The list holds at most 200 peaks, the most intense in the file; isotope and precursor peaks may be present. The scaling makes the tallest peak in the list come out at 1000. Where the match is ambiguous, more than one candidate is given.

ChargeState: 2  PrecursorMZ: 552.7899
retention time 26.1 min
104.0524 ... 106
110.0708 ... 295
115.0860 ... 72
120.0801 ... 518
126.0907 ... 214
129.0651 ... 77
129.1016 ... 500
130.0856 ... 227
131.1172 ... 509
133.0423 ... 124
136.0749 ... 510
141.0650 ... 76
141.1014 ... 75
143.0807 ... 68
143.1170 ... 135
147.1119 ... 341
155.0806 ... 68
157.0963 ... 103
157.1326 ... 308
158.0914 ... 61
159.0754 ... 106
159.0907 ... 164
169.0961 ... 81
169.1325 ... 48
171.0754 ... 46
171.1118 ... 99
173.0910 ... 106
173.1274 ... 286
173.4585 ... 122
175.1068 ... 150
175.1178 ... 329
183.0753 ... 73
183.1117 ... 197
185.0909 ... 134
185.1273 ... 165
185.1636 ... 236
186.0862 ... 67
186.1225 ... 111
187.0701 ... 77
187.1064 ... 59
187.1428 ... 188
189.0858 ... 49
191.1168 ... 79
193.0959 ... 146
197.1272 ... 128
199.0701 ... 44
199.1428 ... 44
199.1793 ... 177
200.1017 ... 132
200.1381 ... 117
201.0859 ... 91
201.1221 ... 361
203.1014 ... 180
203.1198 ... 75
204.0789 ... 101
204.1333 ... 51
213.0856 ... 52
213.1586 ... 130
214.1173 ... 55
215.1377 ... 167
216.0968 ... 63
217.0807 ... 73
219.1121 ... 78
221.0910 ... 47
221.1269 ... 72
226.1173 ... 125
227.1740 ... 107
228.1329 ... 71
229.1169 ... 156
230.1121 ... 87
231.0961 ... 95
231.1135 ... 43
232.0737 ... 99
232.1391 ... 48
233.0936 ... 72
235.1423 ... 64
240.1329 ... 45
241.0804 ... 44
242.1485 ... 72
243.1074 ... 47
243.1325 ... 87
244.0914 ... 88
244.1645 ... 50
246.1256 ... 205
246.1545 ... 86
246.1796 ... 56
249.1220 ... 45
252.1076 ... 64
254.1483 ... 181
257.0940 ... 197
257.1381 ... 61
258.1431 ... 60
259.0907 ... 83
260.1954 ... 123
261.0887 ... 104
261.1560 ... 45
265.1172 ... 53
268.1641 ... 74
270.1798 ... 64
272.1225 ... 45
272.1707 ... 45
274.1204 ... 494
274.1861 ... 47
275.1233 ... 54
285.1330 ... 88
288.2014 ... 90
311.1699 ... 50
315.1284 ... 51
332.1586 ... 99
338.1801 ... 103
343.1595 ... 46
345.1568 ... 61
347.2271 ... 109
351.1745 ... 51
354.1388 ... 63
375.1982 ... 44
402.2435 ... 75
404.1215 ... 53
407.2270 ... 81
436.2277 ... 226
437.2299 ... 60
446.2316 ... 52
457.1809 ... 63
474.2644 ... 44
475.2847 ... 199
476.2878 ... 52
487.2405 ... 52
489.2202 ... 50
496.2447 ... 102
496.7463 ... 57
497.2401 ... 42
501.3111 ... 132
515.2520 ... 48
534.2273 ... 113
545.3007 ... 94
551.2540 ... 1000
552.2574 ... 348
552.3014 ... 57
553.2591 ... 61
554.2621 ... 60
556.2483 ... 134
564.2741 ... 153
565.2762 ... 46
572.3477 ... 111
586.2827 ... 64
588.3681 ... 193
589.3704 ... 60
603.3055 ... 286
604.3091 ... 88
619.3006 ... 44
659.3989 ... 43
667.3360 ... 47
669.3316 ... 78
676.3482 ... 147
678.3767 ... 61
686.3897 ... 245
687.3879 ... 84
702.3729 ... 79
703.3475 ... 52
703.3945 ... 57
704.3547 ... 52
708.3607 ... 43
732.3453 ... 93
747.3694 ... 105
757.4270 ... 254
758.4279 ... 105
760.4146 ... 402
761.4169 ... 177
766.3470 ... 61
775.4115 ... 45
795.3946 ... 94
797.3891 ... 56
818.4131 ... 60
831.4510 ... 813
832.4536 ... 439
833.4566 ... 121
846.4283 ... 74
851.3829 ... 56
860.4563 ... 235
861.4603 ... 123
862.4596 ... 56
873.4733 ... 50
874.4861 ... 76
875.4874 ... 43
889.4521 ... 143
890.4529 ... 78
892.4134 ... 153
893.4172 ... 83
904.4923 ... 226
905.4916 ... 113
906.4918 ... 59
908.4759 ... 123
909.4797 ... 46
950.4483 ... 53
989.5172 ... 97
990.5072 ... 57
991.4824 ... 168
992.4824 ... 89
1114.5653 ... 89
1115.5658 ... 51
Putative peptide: LC[Carbamidomethyl]AGDIGATVK (prob. 0.99)
Mods: carbamidomethylation on C2
Elemental formula: C46H81N13O16S
Bonds covered: 9 of 10
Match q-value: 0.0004
Assignments: 147.1119: y1+ +K; 246.1796: y2+ +V; 347.2271: y3+ +T; 475.2847: y5+ +GA; 588.3681: y6+ +I; 703.3945: y7+ +D; 760.4146: y8+ +G; 831.4510: y9+ +A; 991.4824: y10+ +C[Carbamidomethyl]; 496.2447: y10++; 274.1204: b2+ +LC[Carbamidomethyl]; 345.1568: b3+ +A; 129.1016: y1-H2O+; 130.0856: y1-NH3+; 407.2270: y9-H2O++; 487.2405: y10-H2O++; 246.1256: a2+; 133.0423: imm. C(cam); 275.1233: b2+ 13C; 476.2878: y5+ 13C; 496.7463: y10++ 13C; 589.3704: y6+ 13C; 761.4169: y8+ 13C; 832.4536: y9+ 13C; 833.4566: y9+ 13C2; 992.4824: y10+ 13C
Likely interfering peptide: HFGDVLQPAKPEYR [z=3] - 175.1178: y1+; 285.1330: b2+; 338.1801: y2+; 457.1809: b4+; 556.2483: b5+; 564.2741: y4+; 669.3316: b6+; 797.3891: b7+; 860.4563: y7+

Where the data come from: Benchmarking of proteomic stable isotope probing: peptides from E. coli grown with defined 13C enrichment (2%, 5%, 50%) were spiked into mouse fecal microbiome peptides at 10:1 or 100:1 ratios, in triplicate. The aim was to assess detection and atom% quantification of labeled peptides in a complex community background. Sample conditions: organism: mouse gut microbiome with Escherichia coli spike-in; material: feces peptides spiked with E. coli peptides; treatment: 13C-labeled E. coli peptide spike-in; dose: 50 atom% 13C. The digesting enzyme was trypsin. These are HCD spectra acquired on Orbitrap Fusion.